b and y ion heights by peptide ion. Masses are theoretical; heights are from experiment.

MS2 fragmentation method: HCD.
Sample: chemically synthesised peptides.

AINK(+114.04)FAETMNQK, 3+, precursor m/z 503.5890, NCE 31
[147.113] 63 <y1>, [185.128] 55 <b2>, [275.171] 17 <y2>, [299.171] 9 <b3>, [520.255] 51 <y4>, [541.309] 10 <b4>, [605.798] 19 <y9²⁺>, [621.302] 100 <y5>, [662.819] 32 <y10²⁺>, [688.378] 13 <b5>,
[750.345] 75 <y6>, [759.415] 13 <b6>, [821.382] 64 <y7>, [968.451] 62 <y8>

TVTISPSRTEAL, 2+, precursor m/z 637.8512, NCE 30
[132.102] 7 <y1>, [201.123] 42 <b2>, [203.139] 6 <y2>, [302.171] 40 <b3>, [387.211] 6 <y7²⁺>, [415.255] 3 <b4>, [430.727] 6 <y8²⁺>, [502.287] 4 <b5>, [537.793] 2 <y10²⁺>, [676.362] 3 <y6>,
[773.415] 66 <y7>, [860.447] 100 <y8>, [973.531] 28 <y9>, [1072.563] 3 <b10>, [1074.579] 64 <y10>, [1143.600] 2 <b11>

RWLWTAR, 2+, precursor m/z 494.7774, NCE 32
[175.119] 100 <y1>, [246.156] 7 <y2>, [321.679] 5 <b4²⁺>, [343.188] 5 <b2>, [347.204] 6 <y3>, [372.203] 1 <b5²⁺>, [456.272] 18 <b3>, [533.283] 19 <y4>, [642.351] 28 <b4>, [646.367] 42 <y5>,
[743.399] 32 <b5>, [814.436] 45 <b6>, [832.446] 86 <y6>

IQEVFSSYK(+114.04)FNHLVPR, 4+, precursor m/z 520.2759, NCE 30
[175.119] 7 <y1>, [186.124] 4 <y3²⁺>, [242.150] 39 <b2>, [272.172] 46 <y2>, [311.195] 12 <y5²⁺>, [368.217] 5 <y6²⁺>, [371.193] 25 <b3>, [371.240] 31 <y3>, [429.903] 7 <y9³⁺>, [441.751] 13 <y7²⁺>,
[458.914] 9 <y10³⁺>, [470.261] 28 <b4>, [484.324] 25 <y4>, [487.925] 8 <y11³⁺>, [536.948] 13 <y12³⁺>, [562.820] 54 <y8²⁺>, [569.970] 2 <y13³⁺>, [612.985] 5 <y14³⁺>, [617.329] 9 <b5>, [621.383] 14 <y5>,
[644.352] 60 <y9²⁺>, [655.671] 3 <y15³⁺>, [687.867] 67 <y10²⁺>, [704.361] 3 <b6>, [731.383] 100 <y11²⁺>, [735.426] 81 <y6>, [804.918] 61 <y12²⁺>, [854.452] 16 <y13²⁺>, [882.494] 18 <y7>, [918.973] 3 <y14²⁺>,
[1124.632] 3 <y8>

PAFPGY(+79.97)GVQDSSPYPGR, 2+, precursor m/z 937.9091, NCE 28
[169.097] 31 <b2>, [175.119] 2 <y1>, [232.140] 2 <y2>, [316.166] 19 <b3>, [329.193] 23 <y3>, [413.218] 2 <b4>, [589.309] 18 <y5>, [676.341] 7 <y6>, [713.269] 5 <b6>, [763.373] 19 <y7>,
[780.330] 100 <y14²⁺>, [853.864] 28 <y15²⁺>, [869.359] 3 <b8>, [878.400] 8 <y8>, [997.418] 2 <b9>, [1006.459] 10 <y9>, [1105.527] 2 <y10>, [1112.445] 3 <b10>, [1162.549] 12 <y11>, [1405.578] 3 <y12>,
[1462.600] 7 <y13>, [1546.625] 2 <b14>, [1559.653] 27 <y14>, [1706.721] 2 <y15>

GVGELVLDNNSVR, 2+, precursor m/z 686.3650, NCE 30
[157.097] 9 <b2>, [175.119] 5 <y1>, [214.119] 11 <b3>, [274.187] 3 <y2>, [343.161] 15 <b4>, [361.219] 3 <y3>, [456.245] 16 <b5>, [475.262] 3 <y4>, [515.288] 3 <y9²⁺>, [555.314] 9 <b6>,
[589.305] 17 <y5>, [704.332] 39 <y6>, [817.416] 100 <y7>, [916.485] 69 <y8>, [1029.569] 38 <y9>, [1158.611] 3 <y10>, [1215.633] 16 <y11>

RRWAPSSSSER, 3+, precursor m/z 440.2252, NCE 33
[157.108] 17 <b2²⁺>, [175.119] 100 <y1>, [250.148] 11 <b3²⁺>, [285.667] 11 <b4²⁺>, [304.162] 6 <y2>, [313.210] 11 <b2>, [334.193] 6 <b5²⁺>, [375.175] 30 <y7²⁺>, [377.709] 6 <b6²⁺>, [391.194] 23 <y3>,
[421.225] 9 <b7²⁺>, [464.741] 13 <b8²⁺>, [478.226] 47 <y4>, [508.257] 28 <b9²⁺>, [565.258] 72 <y5>, [570.326] 4 <b4>, [572.778] 53 <b10²⁺>, [581.784] 43 <y10²⁺>, [652.290] 85 <y6>, [749.342] 57 <y7>,
[820.380] 15 <y8>, [928.475] 2 <b8>, [1006.459] 9 <y9>

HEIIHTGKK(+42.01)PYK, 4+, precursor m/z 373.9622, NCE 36
[147.113] 48 <y1>, [204.118] 12 <y3²⁺>, [247.142] 2 <b4²⁺>, [267.109] 100 <b2>, [289.171] 2 <y4²⁺>, [310.176] 61 <y2>, [315.672] 15 <b5²⁺>, [334.191] 5 <y8³⁺>, [362.873] 2 <b9³⁺>, [366.195] 3 <b6²⁺>,
[380.193] 81 <b3>, [381.729] 6 <y6²⁺>, [407.229] 49 <y3>, [458.754] 6 <b8²⁺>, [493.277] 42 <b4>, [500.782] 2 <y8²⁺>, [577.334] 15 <y4>, [630.336] 3 <b5>, [762.451] 5 <y6>, [863.499] 3 <y7>

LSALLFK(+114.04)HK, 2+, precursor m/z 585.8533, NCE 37
[147.113] 13 <y1>, [201.123] 31 <b2>, [272.160] 60 <b3>, [284.172] 82 <y2>, [337.193] 5 <y4²⁺>, [385.245] 20 <b4>, [393.735] 19 <y5²⁺>, [450.277] 18 <y6²⁺>, [485.795] 9 <y7²⁺>, [498.329] 2 <b5>,
[526.310] 63 <y3>, [529.311] 11 <y8²⁺>, [673.378] 100 <y4>, [786.462] 94 <y5>, [899.546] 37 <y6>, [970.583] 27 <y7>, [1057.615] 31 <y8>

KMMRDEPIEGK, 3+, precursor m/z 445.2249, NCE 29
[147.113] 10 <y1>, [204.134] 39 <y2>, [272.160] 4 <y5²⁺>, [331.659] 2 <b5²⁺>, [333.177] 10 <y3>, [396.181] 4 <b6²⁺>, [444.707] 10 <b7²⁺>, [446.261] 3 <y4>, [501.249] 6 <b8²⁺>, [537.766] 34 <y9²⁺>,
[543.314] 10 <y5>, [565.770] 6 <b9²⁺>, [594.281] 7 <b10²⁺>, [603.286] 100 <y10²⁺>, [662.311] 1 <b5>, [672.356] 2 <y6>, [791.354] 4 <b6>, [1001.491] 2 <b8>

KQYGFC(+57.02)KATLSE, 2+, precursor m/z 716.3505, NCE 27
[148.060] 12 <y1>, [235.092] 88 <y2>, [257.161] 25 <b2>, [348.177] 25 <y3>, [420.224] 25 <b3>, [542.766] 25 <b9²⁺>, [599.308] 100 <b10²⁺>, [624.314] 25 <b5>, [642.824] 50 <b11²⁺>, [648.356] 12 <y6>,
[652.303] 12 <y11²⁺>, [784.345] 25 <b6>, [808.387] 25 <y7>, [912.440] 25 <b7>, [983.477] 12 <b8>, [1012.477] 38 <y9>, [1084.524] 25 <b9>, [1175.540] 75 <y10>, [1197.609] 12 <b10>, [1303.599] 12 <y11>

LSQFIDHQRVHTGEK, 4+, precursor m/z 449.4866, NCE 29
[147.113] 11 <y1>, [201.123] 12 <b2>, [276.155] 2 <y2>, [333.177] 5 <y3>, [364.528] 2 <y9³⁺>, [402.871] 2 <y10³⁺>, [413.730] 2 <y7²⁺>, [434.225] 6 <y4>, [440.565] 3 <y11³⁺>, [476.250] 2 <b4>,
[477.759] 8 <y8²⁺>, [489.588] 18 <y12³⁺>, [532.274] 3 <y13³⁺>, [546.289] 32 <y9²⁺>, [550.278] 3 <b14³⁺>, [561.285] 38 <y14³⁺>, [571.283] 3 <y5>, [603.802] 33 <y10²⁺>, [660.344] 42 <y11²⁺>, [733.879] 100 <y12²⁺>,
[954.512] 2 <y8>, [1206.597] 1 <y10>